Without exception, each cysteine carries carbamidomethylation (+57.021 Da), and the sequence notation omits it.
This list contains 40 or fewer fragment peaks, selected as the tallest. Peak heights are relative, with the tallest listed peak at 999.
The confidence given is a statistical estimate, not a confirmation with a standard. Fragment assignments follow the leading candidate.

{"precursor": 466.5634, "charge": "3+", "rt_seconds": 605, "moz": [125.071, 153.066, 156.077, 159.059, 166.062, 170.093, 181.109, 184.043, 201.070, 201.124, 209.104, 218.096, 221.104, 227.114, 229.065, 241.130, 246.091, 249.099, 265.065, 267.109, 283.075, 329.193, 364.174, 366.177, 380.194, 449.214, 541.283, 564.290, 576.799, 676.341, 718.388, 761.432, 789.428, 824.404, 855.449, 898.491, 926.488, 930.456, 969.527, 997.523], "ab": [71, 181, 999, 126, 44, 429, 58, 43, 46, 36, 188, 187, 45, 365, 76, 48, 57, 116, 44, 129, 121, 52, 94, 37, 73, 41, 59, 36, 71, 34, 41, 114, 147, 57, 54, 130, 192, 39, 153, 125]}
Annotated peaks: y1 (156.08); y2 (227.11); y3 (364.17); y5 (564.29); y7 (824.40); y9^2 (541.28); y10^2 (576.80); b2 (246.09); y2-18 (209.10); b2-17 (229.07); a2 (218.10); SI internal (201.12); ATR internal (329.19)
ID: NMATRPYSIHAH
Estimated probability: 99%
Modifications: none
Monoisotopic mass: 1396.6670 Da
Explained intensity: 46%
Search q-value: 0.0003
Precursor neutral mass: 1396.668 Da
Peptide ends: one end was not made by the enzyme
Residues the ladder does not order: N1-M2, T4-R5, P6-Y7, S8-I9

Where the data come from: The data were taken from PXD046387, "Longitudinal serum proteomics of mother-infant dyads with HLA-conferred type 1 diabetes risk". The sample was taken from Homo sapiens. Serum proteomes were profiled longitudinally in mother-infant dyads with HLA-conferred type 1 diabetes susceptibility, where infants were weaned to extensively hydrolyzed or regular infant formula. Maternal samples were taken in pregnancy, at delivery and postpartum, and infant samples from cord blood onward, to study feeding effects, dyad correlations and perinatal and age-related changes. Sample conditions: material: serum; clinical group: HLA-conferred type 1 diabetes risk; time: time of delivery. The proteins underwent trypsin digestion. The fragmentation method was HCD, and the measurements were made on Q Exactive HF.